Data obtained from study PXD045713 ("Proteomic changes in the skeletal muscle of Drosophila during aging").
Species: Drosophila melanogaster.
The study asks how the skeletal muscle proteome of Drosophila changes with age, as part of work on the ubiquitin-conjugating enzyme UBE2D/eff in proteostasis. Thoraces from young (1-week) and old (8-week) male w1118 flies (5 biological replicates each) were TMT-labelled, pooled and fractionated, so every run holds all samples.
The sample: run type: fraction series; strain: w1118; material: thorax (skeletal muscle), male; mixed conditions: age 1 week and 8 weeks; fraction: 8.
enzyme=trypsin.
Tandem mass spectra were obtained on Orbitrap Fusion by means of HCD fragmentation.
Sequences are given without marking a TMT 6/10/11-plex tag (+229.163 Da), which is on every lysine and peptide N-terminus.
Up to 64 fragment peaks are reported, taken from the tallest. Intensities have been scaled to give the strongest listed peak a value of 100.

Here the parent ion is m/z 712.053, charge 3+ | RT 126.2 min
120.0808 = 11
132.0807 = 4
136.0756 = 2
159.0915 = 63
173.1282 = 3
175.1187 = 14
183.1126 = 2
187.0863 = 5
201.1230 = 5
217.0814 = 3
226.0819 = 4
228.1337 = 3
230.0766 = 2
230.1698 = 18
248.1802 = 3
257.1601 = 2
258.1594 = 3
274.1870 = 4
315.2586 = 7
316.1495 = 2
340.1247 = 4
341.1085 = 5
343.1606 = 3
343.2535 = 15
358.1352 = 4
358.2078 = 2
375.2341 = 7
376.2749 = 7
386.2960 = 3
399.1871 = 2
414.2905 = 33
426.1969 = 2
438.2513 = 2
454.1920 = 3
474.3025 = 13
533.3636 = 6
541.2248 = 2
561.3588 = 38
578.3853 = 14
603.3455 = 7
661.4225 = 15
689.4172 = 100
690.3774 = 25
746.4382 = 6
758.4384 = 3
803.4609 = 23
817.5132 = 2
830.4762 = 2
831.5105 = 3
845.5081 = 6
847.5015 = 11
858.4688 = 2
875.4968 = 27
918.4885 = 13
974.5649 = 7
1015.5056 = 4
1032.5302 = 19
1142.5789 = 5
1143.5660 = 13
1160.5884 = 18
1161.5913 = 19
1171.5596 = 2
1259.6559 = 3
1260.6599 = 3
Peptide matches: {"IAFQWVQNDLSEVTVR": "very high"}
Modifications: only the fixed ones; Chemical formula: C94[13C]4H153N24[15N]O28; Monoisotopic mass: 2133.1421 Da; Matched intensity: 87%; Backbone bonds with an ion: 15 of 15; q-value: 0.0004; Organism: Drosophila melanogaster; Observed mass: 2133.137 Da; Stretches of unproven order: none
Labelled peaks: b4 = 689.42, Imm-W = 159.09, b3 = 561.36, b2 = 414.29, b5 = 875.50, y6 = 690.38, y7 = 803.46, y10 M+1 = 1161.59, y9 = 1032.53, y10 = 1160.59, intact tag = 230.17, a4 = 661.42, b1 = 343.25, y1 = 175.12, y10-NH3 = 1143.57, y4 = 474.30, y8 = 918.49, a5 = 847.50, Imm-F = 120.08, a1 = 315.26, b6 = 974.56, y5 = 603.35, y3 = 375.23, a3 = 533.36, int. LS = 201.12, y10-H2O = 1142.58, y9-NH3 = 1015.51, y2 = 274.19, int. QND = 358.14, int. VQ = 228.13, y11 M+1 = 1260.66, int. NDL = 343.16, y11 = 1259.66, int. LS-CO = 173.13, int. SE = 217.08, a2 = 386.30, y3-NH3 = 358.21, int. DLS = 316.15, int. ND = 230.08, b5-NH3 = 858.47, y2-NH3 = 257.16, int. LS-H2O = 183.11